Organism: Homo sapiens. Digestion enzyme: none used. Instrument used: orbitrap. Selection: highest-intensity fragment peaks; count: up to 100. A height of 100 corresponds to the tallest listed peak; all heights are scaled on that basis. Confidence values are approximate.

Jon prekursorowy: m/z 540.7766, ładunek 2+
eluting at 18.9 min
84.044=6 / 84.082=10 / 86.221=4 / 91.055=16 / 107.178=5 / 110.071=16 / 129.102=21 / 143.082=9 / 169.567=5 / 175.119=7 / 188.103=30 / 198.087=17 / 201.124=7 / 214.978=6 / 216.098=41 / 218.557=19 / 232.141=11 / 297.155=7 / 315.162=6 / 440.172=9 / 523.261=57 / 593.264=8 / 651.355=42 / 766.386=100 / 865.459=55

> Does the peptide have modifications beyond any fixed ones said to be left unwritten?
No reportable modification.

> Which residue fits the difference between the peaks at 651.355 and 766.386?
Observed difference: 115.031. Matching residue: aspartate (D). Residue mass: 115.027.

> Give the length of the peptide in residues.
9 residues long.

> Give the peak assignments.
175.119,y1
232.141,y2
523.261,y4
651.355,y5
766.386,y6
865.459,y7
216.098,b2
315.162,b3
198.087,b2-H2O
297.155,b3-H2O
188.103,a2
201.124,int. TV
84.044,Imm-Q-NH3
84.082,Imm-K-NH3

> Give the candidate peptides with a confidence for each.
* NTVDKYQGR | 0.99

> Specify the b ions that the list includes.
b2 and b3.

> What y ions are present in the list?
y1, y2, y4, y5, y6 and y7.

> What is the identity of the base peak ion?
Identity of m/z 766.386: y6 - the last 6 residues (DKYQGR), charge 1+.